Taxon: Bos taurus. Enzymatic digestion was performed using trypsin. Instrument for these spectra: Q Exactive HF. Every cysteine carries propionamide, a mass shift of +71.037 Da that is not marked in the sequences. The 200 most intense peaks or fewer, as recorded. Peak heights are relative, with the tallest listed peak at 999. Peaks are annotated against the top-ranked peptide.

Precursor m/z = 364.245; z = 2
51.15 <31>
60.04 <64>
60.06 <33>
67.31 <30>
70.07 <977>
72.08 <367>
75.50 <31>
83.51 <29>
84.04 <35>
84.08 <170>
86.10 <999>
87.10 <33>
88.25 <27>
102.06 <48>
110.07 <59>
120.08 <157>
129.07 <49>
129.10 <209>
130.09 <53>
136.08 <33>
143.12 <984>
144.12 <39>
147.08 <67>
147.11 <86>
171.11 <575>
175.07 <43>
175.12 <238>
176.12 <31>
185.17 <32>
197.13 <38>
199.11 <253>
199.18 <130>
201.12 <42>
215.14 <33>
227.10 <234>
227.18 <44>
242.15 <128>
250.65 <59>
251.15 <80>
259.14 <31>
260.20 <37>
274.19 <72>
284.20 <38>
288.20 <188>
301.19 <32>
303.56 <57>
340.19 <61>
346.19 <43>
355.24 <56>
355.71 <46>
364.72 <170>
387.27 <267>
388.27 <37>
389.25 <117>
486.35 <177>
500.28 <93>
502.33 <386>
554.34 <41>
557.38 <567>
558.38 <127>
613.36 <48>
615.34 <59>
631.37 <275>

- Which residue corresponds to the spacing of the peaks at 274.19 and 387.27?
  Here the gap is 113.08, a match for leucine or isoleucine (L/I) with its residue mass of 113.08.

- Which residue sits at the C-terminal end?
  The residue is arginine (R).

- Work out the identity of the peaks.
  72.08 immonium V | 86.10 immonium L/I | 87.10 immonium L/I M+1 | 143.12 a2 | 144.12 a2 M+1 | 171.11 b2 | 175.12 y1 | 176.12 y1 M+1 | 242.15 b3 | 274.19 y2 | 284.20 int. LAV | 355.24 precursor-H2O(2+) | 387.27 y3 | 388.27 y3 M+1 | 557.38 y5 | 558.38 y5 M+1

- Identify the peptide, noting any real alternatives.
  {"GLAVLVR": "85%", "none of these": "15%"}

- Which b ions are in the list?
  b2 and b3.